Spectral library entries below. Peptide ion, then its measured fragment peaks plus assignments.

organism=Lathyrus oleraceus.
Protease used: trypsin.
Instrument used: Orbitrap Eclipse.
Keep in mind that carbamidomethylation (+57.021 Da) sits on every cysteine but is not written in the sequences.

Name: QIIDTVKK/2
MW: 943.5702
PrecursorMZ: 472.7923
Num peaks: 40
84.044 9 Q-NH3 immonium
84.080 44 K-NH3 immonium
86.096 67 L/I immonium
129.065 14
129.102 100 y1-H2O
130.086 33 y1-NH3
147.113 55 y1
181.499 8
185.165 28
196.144 36
197.128 43
213.160 33
214.155 51 a2
224.139 23 b2-H2O
228.170 9 VK internal
229.118 9 ID internal
242.150 8 b2
242.187 8
257.197 8 y2-H2O
260.197 74
275.208 37 y2
298.141 7
312.157 9 IDT-H2O internal
330.165 11 IDT internal
352.222 10 y6++
359.264 10
411.226 8
452.251 15 b4-H2O
463.788 62 p-H2O++
464.281 28 p-NH3++
475.325 31 y4
509.277 7
535.288 15
536.274 6
553.298 14 b5-H2O
572.339 10 y5-H2O
590.351 64 y5
634.359 11
703.435 67 y6
816.525 6 y7
Confidence: 99%

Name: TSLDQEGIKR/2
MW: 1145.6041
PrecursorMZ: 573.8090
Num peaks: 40
86.096 19 L/I immonium
129.101 21
130.085 8
143.081 8
147.113 11
158.092 11 y1-NH3
161.091 22 a2
173.128 100 SL-CO internal
175.118 65 y1
181.499 9
187.143 36
189.087 25 b2
201.122 21 SL internal
204.133 11
215.138 26
229.129 16
256.165 11
284.161 17 b3-H2O
303.214 11 y2
317.218 9
328.223 12
342.213 22
365.714 12 y6++
417.199 10 b4
423.228 23 y7++
473.319 38 y4
479.769 53 y8++
523.283 32 y9++
529.347 24
556.340 11
564.796 34
602.362 33 y5
631.340 8
713.398 12 y6-NH3
730.420 46 y6
817.406 16
828.424 8 y7-NH3
845.446 82 y7
946.445 40
958.529 41 y8
Confidence: 99%

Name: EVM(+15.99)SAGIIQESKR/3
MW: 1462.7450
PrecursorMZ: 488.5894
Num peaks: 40
129.102 20
131.081 9
143.118 16
147.113 10
175.119 28 y1
183.113 55
187.144 22
201.123 57 a2
211.108 10 b2-H2O
216.098 17 SAG internal
235.075 15 M(+15.99)S internal
242.150 8 IQ internal
294.146 8
301.188 13
315.172 9 y5-H2O++
315.666 11 y5-NH3++
329.182 10 SAGI internal
358.143 40 b3-H2O
380.720 33 y6++
390.247 23 y3
391.220 8
427.166 16
437.261 10 y7++
465.773 50 y8++
501.289 29 y9++
509.235 8
519.289 55 y4
535.802 18 y10-H2O++
544.807 37 y10++
561.339 16
573.233 10 b6-H2O
586.323 10 y11-CH4SO++
618.324 17 y11++
630.323 20 y5-NH3
647.347 100 y5
760.430 97 y6
762.364 17
873.512 11 y7
930.536 33 y8
1001.572 11 y9
Confidence: 99%

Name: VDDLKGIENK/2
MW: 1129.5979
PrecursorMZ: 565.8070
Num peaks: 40
84.080 18 K-NH3 immonium
129.102 82 y1-H2O
130.086 14 y1-NH3
147.112 22 y1
169.097 12
187.107 22 a2
201.123 10
215.102 23 b2
226.119 13
242.186 9 LK internal
244.129 12 y2-NH3
261.156 53 y2
330.129 99 b3
344.703 8 y6++
372.188 12 y3-H2O
390.198 15 y3
401.245 27 y7++
415.219 15 a4
428.251 11 KGIE internal
443.213 12 b4
458.758 49 y8++
516.272 76 y9++
525.267 7
543.277 9 y5-NH3
556.801 18 p-H2O++
557.292 9 p-NH3++
560.304 100 y5
628.330 11 b6
642.343 6
656.361 9
671.373 9 y6-NH3
688.398 68 y6
741.412 13 b7
771.388 9
801.482 28 y7
870.454 19 b8
899.481 9 y8-NH3
916.508 32 y8
1014.508 10 y9-NH3
1031.534 26 y9
Confidence: 99%

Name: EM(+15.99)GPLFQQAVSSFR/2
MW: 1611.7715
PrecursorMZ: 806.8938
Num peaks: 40
127.086 4 GP-CO internal
155.081 5 GP internal
175.119 7 y1
183.149 8
185.092 4
195.076 7
196.060 7
213.087 7 b2-CH4SO
240.171 5
259.075 11 b2-H2O
268.165 6 GPL internal
277.085 9 b2
316.096 18 b3-H2O
322.187 5 y2
385.154 12
409.220 12 y3
413.149 17 b4-H2O
434.240 6
462.235 4
480.234 4
496.252 49 y4
498.239 43
526.234 23 b5-H2O
595.320 23 y5
627.311 5 b6-CH4SO
640.344 17 y11++
666.357 43 y6
668.854 12 y12++
673.302 9 b6-H2O
777.390 6 y7-NH3
794.416 58 y7
904.463 6 y8-H2O
905.447 16 y8-NH3
922.473 100 y8
1000.456 5 b9-H2O
1052.514 9 y9-NH3
1069.542 89 y9
1182.625 14 y10
1279.677 17 y11
1336.699 45 y12
Confidence: 99%